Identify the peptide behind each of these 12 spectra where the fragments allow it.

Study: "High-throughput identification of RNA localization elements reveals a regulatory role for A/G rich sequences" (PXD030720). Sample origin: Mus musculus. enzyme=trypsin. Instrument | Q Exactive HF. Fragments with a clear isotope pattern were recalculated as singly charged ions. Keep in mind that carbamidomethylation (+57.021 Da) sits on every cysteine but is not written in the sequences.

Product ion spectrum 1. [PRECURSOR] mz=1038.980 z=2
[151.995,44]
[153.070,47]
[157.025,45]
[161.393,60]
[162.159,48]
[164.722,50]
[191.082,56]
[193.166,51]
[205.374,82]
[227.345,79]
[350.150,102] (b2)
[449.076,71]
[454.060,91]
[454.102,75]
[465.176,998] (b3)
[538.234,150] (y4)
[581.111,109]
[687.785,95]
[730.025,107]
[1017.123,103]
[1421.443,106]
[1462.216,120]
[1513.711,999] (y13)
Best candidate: YWDVPPPGFEHITPMQY [90%]
Mods: none; Observed mass: 2075.945 Da

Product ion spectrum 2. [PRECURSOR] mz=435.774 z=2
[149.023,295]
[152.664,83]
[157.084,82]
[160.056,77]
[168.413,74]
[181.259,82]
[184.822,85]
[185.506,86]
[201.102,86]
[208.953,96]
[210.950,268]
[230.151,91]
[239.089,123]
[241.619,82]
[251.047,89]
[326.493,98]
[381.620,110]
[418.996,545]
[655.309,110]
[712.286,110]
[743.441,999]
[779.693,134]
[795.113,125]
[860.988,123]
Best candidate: not identified
Observed mass: 869.533 Da

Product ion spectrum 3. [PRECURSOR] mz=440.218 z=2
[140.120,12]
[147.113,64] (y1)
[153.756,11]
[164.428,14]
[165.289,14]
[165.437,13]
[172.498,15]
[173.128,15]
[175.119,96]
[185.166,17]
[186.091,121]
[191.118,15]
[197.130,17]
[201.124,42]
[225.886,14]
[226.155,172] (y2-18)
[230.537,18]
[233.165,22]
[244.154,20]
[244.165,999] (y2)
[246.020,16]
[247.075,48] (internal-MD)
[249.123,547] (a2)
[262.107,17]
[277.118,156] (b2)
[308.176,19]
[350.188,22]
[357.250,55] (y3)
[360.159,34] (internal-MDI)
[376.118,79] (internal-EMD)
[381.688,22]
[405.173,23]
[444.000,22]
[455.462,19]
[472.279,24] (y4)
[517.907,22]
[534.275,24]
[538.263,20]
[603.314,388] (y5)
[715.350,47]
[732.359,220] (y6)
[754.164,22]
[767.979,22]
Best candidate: FEMDIPK [99%]
Mods: none; Observed mass: 878.421 Da

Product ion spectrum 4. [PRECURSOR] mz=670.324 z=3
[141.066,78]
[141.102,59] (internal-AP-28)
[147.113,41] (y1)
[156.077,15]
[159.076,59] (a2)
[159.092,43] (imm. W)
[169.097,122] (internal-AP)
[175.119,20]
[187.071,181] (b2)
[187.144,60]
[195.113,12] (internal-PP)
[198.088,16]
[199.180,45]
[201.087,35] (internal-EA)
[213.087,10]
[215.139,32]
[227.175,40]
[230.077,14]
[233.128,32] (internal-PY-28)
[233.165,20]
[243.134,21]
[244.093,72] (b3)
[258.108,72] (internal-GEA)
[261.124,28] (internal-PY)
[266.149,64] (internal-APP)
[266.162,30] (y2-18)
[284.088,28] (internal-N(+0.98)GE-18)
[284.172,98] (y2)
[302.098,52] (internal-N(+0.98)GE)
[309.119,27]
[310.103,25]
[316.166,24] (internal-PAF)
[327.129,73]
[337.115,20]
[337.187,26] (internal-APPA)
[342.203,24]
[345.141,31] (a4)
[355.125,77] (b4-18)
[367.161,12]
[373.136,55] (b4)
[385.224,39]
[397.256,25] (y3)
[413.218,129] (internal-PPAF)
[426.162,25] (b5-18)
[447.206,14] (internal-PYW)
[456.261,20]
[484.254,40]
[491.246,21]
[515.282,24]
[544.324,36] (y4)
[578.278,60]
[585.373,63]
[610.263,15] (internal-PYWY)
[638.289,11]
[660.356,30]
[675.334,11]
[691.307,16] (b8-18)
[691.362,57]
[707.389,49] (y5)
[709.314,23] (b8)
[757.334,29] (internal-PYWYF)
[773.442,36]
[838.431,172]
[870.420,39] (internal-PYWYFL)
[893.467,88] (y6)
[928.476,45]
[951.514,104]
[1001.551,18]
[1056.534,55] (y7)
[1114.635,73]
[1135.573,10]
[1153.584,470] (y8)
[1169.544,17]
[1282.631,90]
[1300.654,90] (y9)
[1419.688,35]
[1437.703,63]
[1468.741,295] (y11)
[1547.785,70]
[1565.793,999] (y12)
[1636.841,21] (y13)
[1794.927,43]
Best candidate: AN(+0.98)GEAPPAFPYWYFLHK [98%]
Mods: deamidation on N2; Observed mass: 2007.950 Da

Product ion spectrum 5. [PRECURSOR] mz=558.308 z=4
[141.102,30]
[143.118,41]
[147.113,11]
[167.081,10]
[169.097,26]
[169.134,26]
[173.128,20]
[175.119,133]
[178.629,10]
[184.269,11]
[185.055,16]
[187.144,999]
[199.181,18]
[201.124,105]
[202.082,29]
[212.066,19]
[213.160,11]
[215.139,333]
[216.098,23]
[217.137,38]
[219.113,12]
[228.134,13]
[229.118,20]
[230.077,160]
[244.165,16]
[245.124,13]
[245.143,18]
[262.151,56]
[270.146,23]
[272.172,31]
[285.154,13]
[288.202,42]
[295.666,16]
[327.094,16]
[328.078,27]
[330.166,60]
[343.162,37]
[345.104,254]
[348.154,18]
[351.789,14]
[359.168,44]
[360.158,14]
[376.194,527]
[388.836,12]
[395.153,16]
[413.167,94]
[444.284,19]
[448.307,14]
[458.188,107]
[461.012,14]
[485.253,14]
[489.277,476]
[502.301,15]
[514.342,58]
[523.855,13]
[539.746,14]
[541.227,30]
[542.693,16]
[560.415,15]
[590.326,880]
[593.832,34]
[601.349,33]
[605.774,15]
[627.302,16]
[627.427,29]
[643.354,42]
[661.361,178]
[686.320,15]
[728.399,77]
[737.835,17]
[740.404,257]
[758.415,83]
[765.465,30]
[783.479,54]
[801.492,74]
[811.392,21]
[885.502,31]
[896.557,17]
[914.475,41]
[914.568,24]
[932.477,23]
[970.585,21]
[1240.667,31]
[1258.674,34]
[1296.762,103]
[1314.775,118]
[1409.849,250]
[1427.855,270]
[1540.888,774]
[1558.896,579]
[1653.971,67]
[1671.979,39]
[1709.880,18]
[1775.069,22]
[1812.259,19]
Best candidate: no peptide assigned
Observed mass: 2229.203 Da

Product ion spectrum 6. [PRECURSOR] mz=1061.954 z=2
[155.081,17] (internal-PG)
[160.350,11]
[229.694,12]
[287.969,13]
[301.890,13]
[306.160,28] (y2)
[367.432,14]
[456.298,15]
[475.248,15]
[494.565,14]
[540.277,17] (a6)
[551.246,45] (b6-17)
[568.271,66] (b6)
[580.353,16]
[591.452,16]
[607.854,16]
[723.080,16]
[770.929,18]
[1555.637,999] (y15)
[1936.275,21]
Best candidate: EANPGVPPATMSGSMMGSDMR [60%]
Observed mass: 2121.893 Da

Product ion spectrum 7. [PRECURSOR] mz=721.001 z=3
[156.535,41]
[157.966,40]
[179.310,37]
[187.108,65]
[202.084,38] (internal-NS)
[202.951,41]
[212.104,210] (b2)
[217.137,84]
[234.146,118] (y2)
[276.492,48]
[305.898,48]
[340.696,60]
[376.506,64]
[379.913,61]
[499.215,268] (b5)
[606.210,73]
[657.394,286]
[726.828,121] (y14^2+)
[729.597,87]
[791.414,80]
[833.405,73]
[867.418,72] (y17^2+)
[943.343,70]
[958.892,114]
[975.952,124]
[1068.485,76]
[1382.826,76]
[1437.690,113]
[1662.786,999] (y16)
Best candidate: PNSEAPLSGSEDADDSNKLSK [90%]
Mods: none; Observed mass: 2159.981 Da

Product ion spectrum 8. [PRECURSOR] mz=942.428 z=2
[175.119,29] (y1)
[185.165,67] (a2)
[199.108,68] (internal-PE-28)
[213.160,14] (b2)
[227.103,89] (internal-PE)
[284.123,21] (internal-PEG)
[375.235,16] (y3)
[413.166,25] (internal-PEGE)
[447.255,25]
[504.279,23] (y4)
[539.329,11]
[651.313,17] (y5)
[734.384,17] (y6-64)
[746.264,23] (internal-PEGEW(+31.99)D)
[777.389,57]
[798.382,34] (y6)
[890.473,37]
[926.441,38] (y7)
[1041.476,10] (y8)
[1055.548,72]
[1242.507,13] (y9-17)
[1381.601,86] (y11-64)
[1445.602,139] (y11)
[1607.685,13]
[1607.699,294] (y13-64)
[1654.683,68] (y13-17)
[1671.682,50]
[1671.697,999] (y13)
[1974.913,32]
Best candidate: IVPEGEW(+31.99)DQFM(+15.99)ESLR [90%]
Mods: dioxidation on W7 and oxidation on M11; Observed mass: 1882.841 Da

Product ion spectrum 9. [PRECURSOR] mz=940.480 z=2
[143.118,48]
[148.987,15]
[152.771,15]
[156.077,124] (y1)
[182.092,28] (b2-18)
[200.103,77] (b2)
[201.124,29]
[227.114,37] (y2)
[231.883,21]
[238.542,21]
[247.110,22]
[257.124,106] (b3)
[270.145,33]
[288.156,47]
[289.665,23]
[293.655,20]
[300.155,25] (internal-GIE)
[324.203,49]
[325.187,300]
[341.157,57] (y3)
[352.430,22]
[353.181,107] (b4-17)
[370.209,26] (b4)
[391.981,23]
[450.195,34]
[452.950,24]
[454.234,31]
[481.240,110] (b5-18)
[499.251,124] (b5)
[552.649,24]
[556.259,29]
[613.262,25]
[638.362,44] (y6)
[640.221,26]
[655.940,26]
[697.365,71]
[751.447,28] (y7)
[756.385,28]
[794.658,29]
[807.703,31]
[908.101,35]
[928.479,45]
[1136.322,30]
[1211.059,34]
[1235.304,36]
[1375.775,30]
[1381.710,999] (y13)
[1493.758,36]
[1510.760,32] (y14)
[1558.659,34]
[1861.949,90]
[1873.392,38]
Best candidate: QAGIEPGPDTYLALLNAH [99%]
Mods: none; Observed mass: 1878.945 Da

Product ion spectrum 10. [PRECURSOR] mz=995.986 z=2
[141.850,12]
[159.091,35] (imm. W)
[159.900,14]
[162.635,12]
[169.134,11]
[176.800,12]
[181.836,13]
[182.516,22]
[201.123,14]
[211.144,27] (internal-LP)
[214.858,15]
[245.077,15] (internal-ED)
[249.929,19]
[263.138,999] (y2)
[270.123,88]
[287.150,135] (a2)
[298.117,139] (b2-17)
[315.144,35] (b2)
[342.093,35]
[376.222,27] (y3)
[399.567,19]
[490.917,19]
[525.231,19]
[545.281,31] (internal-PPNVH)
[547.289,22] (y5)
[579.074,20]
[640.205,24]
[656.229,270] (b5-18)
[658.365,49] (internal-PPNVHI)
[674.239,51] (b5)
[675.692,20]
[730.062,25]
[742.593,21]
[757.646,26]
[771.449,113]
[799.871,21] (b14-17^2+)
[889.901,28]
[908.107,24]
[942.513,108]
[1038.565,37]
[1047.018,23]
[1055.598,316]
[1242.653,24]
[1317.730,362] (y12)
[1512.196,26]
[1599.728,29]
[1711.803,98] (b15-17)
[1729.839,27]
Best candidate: QWEDDPPNVHIIGNLPF [85%]
Mods: none; Observed mass: 1989.957 Da

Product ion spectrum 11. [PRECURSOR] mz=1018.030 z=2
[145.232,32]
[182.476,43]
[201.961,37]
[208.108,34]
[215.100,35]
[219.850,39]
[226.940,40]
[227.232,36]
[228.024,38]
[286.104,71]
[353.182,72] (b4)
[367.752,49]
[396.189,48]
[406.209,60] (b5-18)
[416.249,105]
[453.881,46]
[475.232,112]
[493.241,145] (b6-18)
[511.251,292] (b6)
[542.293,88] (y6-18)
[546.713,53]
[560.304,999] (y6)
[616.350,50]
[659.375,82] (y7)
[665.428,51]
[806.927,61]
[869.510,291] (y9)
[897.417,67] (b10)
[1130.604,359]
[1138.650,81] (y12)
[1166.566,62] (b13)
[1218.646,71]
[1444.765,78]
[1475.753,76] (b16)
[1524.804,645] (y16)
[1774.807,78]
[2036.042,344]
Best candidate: GPPTASPAMSPATPLVPGATSK [90%]
Mods: none; Observed mass: 2034.045 Da

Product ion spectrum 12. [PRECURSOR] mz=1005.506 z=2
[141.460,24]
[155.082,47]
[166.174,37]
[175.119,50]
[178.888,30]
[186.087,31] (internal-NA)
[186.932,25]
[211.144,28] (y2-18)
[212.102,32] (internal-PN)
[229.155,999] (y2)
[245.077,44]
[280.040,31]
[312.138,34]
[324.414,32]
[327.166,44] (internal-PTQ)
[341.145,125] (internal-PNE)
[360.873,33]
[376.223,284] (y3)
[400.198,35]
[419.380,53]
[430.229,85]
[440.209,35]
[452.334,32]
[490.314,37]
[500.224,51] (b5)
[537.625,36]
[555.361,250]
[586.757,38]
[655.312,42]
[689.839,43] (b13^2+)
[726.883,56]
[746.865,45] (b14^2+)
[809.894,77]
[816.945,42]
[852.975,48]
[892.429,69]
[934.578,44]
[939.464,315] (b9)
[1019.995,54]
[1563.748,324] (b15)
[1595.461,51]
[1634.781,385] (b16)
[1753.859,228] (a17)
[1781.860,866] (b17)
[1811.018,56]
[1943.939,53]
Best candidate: GNDGRPTQLPNEVNAAFPL [90%]
Mods: none; Observed mass: 2008.997 Da